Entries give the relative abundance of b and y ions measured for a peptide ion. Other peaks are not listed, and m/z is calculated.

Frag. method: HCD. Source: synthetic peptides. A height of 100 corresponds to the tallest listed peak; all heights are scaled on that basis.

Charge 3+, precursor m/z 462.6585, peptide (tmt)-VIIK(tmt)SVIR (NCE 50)
175.119[100] y1,
288.203[14] y2,
329.239[78] b1,
387.271[6] y3,
442.323[72] b2,
456.836[26] b4^2,
472.826[1] y6^2,
474.303[12] y4,
500.352[10] b5^2,
555.407[25] b3,
831.561[2] y5,
944.645[2] y6,
999.697[2] b5,
1057.729[3] y7

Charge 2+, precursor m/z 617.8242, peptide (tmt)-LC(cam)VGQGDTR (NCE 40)
175.119[17] y1,
276.167[100] y2,
343.254[12] b1,
503.285[14] b2,
602.353[5] b3,
633.295[2] y6,
659.375[4] b4,
732.363[1] y7,
787.433[2] b5,
844.455[1] b6,
892.394[3] y8,
959.482[7] b7

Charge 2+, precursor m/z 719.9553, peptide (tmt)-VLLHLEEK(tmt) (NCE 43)
329.239[86] b1,
376.276[45] y1,
442.323[100] b2,
505.318[25] y2,
555.407[63] b3,
634.361[39] y3,
692.466[27] b4,
747.445[40] y4,
805.550[10] b5,
884.504[31] y5,
934.592[7] b6,
997.588[7] y6,
1110.672[9] y7

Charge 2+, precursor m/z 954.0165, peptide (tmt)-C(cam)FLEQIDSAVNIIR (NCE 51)
175.119[50] y1,
288.203[8] y2,
390.201[100] b1,
401.287[5] y3,
515.330[3] y4,
537.269[59] b2,
614.398[1] y5,
650.353[41] b3,
685.436[2] y6,
772.468[10] y7,
779.396[38] b4,
907.455[20] b5,
1020.539[2] b6,
1135.566[4] b7

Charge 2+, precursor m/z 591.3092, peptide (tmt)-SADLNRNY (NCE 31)
182.081[4] y1,
296.124[5] y2,
317.202[7] b1,
388.239[6] b2,
443.751[40] b6^2,
500.772[29] b7^2,
503.266[100] b3,
566.268[7] y4,
616.350[20] b4,
679.352[81] y5,
730.393[21] b5,
794.379[8] y6,
865.416[10] y7

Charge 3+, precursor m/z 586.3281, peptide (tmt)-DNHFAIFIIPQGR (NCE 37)
175.119[6] y1,
229.130[4] y4^2,
232.140[2] y2,
298.653[66] b3^2,
345.197[6] b1,
360.199[3] y3,
372.187[62] b4^2,
407.706[100] b5^2,
457.252[53] y4,
459.240[26] b2,
464.248[29] b6^2,
537.782[6] b7^2,
570.336[27] y5,
596.299[68] b3,
683.420[31] y6,
743.367[7] b4,
814.405[10] b5,
830.488[48] y7,
927.489[4] b6,
943.572[21] y8,
1014.609[19] y9,
1074.557[2] b7,
1161.678[2] y10

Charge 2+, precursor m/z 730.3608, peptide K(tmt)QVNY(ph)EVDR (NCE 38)
175.119[100] y1,
290.146[17] y2,
350.221[2] b4^2,
389.214[21] y3,
471.736[16] b5^2,
486.324[30] b2,
518.257[5] y4,
536.257[3] b6^2,
585.392[21] b3,
699.435[18] b4,
875.329[8] y6,
942.465[6] b5,
974.398[13] y7,
1071.507[17] b6,
1170.576[7] b7,
1285.603[33] b8

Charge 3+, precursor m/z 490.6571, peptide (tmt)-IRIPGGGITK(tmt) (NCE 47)
250.181[54] b2^2,
343.254[49] b1,
376.276[66] y1,
412.271[6] b6^2,
429.766[3] y7^2,
440.782[16] b7^2,
477.323[100] y2,
497.324[3] b8^2,
499.355[26] b2,
564.359[3] y9^2,
590.407[7] y3,
612.439[4] b3,
647.429[7] y4,
704.450[13] y5,
761.472[24] y6,
823.535[4] b6,
858.525[23] y7,
880.557[16] b7,
971.609[1] y8,
993.641[3] b8

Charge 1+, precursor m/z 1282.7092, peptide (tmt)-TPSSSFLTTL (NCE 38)
233.150[3] y2,
331.218[100] b1,
515.303[17] b3,
602.335[26] b4,
689.367[57] b5,
836.435[51] b6,
949.519[25] b7,
952.499[3] y9,
1050.567[9] b8,
1151.615[2] b9

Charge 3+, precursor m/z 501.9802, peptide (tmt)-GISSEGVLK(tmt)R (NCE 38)
175.119[67] y1,
287.192[13] b1,
400.276[13] b2,
401.279[100] y5^2,
487.308[20] b3,
552.832[20] y8^2,
574.340[20] b4,
609.374[7] y9^2,
665.411[33] b9^2,
703.382[20] b5,
760.404[33] b6,
859.472[13] b7

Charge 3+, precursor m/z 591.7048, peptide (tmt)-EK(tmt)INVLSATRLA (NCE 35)
358.739[27] b2^2,
359.213[9] b1,
415.281[27] b3^2,
472.302[100] b4^2,
521.837[82] b5^2,
531.325[9] y5,
578.379[64] b6^2,
618.357[55] y6,
621.895[36] b7^2,
657.413[27] b8^2,
707.937[36] b9^2,
731.441[55] y7,
830.509[18] y8,
944.552[27] y9

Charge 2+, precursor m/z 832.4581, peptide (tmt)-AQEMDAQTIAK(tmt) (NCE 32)
301.207[39] b1,
376.276[64] y1,
429.266[27] b2,
447.313[67] y2,
558.308[39] b3,
560.397[24] y3,
661.445[31] y4,
689.349[22] b4,
789.503[17] y5,
804.376[100] b5,
860.540[71] y6,
875.413[23] b6,
975.567[20] y7,
1003.472[30] b7,
1104.519[34] b8,
1106.608[26] y8,
1217.603[24] b9,
1235.650[15] y9,
1288.641[27] b10,
1363.709[18] y10

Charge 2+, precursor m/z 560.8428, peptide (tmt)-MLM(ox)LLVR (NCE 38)
175.119[100] y1,
274.187[3] y2,
361.211[22] b1,
387.271[4] y3,
474.295[14] b2,
500.355[8] y4,
621.330[15] b3,
734.414[22] b4,
760.475[2] y6,
847.498[13] b5,
946.567[5] b6

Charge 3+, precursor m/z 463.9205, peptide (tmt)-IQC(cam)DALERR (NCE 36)
166.114[50] y2^2,
175.119[37] y1,
230.635[2] y3^2,
287.177[5] y4^2,
322.696[100] y5^2,
331.220[7] y2,
343.254[28] b1,
380.209[3] y6^2,
471.313[37] b2,
524.254[9] y8^2,
573.347[4] y4,
608.321[8] b8^2,
631.344[7] b3,
644.384[6] y5,
746.370[58] b4,
759.411[1] y6,
817.408[13] b5,
919.441[1] y7,
930.492[4] b6,
1059.534[8] b7